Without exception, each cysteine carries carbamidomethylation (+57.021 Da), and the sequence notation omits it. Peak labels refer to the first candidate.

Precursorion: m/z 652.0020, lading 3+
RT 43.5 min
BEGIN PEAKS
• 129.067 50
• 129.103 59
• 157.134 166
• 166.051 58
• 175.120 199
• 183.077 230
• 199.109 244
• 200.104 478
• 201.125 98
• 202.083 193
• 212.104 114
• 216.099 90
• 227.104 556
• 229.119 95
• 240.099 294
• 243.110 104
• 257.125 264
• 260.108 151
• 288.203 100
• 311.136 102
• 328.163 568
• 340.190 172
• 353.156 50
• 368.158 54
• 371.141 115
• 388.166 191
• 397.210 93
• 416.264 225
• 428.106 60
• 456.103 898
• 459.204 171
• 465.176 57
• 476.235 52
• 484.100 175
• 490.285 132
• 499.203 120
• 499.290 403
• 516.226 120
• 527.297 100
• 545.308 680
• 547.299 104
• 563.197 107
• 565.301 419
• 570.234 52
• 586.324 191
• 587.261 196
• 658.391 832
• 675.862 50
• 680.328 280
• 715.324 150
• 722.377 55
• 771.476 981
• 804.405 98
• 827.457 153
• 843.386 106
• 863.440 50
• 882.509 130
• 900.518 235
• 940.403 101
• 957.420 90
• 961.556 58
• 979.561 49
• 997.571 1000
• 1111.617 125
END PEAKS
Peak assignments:
- 175.120: y_1+ +R
- 288.203: y_2+ +L
- 416.264: y_3+ +Q
- 545.308: y_4+ +E
- 658.391: y_5+ +I
- 771.476: y_6+ +L
- 900.518: y_7+ +E
- 997.571: y_8+ +P
- 499.290: y_8++
- 1111.617: y_9+ +N
- 200.104: b_2+ +AQ
- 328.163: b_3+ +Q
- 459.204: b_4+ +M
- 587.261: b_5+ +Q
- 715.324: b_6+ +Q
- 843.386: b_7+ +Q
- 957.420: b_8+ +N
- 527.297: y_4-H2O+
- 882.509: y_7-H2O+
- 979.561: y_8-H2O+
- 490.285: y_8-H2O++
- 675.862: y_11-NH3++
- 183.077: b_2-NH3+
- 311.136: b_3-NH3+
- 570.234: b_5-NH3+
- 940.403: b_8-NH3+
- 199.109: int. PE-CO
- 212.104: int. NP
- 227.104: int. PE
- 243.110: int. QN
- 257.125: int. QQ
- 260.108: int. QM
- 340.190: int. PEL
- 388.166: int. QQM
- 516.226: int. QQMQ
Peptide: AQQMQQQNPELIEQLR
Chance of being right: 99%
Formula: C81H136N26O28S | Explained intensity: 69% | Cleavages seen: 14 of 15 | From protein: Small glutamine-rich tetratricopeptide repeat-containing protein alpha (SGTA, O43765) | Location: 281-296 | Measured neutral mass: 1952.984 Da | Order not shown by the fragments: A1-Q2

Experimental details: The sample derives from Homo sapiens. Precursors were fragmented using HCD.